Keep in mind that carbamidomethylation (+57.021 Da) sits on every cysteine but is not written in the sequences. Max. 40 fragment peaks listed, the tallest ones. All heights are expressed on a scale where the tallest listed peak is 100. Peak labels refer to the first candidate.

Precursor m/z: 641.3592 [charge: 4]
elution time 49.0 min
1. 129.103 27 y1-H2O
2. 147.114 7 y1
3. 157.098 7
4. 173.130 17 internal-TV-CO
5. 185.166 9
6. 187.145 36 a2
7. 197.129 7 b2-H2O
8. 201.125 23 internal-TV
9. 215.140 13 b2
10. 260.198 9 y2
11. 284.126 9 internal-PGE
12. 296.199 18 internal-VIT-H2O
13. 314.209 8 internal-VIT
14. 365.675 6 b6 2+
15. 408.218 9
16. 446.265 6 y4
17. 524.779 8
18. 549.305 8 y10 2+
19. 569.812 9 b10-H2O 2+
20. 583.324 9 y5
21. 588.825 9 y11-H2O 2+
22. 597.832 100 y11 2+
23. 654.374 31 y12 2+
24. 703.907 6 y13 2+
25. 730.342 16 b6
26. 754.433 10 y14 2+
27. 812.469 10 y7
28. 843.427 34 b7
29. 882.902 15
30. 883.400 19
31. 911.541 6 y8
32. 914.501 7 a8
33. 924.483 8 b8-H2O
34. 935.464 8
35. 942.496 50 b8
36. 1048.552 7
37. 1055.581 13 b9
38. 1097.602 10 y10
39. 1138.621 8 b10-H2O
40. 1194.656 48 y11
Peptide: TLDERDIVITVLPGEVTKHGEIK
Match confidence: 99%
Modified residues: none; Elemental formula: C113H192N30O37; Error: +0.5 ppm; From protein: DnaJ homolog subfamily A member 1 (LOC113500490, A0A7E5W8U8); Species: Trichoplusia ni

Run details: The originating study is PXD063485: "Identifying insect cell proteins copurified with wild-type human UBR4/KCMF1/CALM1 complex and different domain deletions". The material is from Trichoplusia ni. Sample details: strain: High Five cells; material: purified recombinant human UBR4/KCMF1/CALM1 complex with copurified insect proteins; extract: HisTrap affinity and size-exclusion purification. Proteolysis: trypsin. Instrument and fragmentation method: Orbitrap Exploris 480, HCD.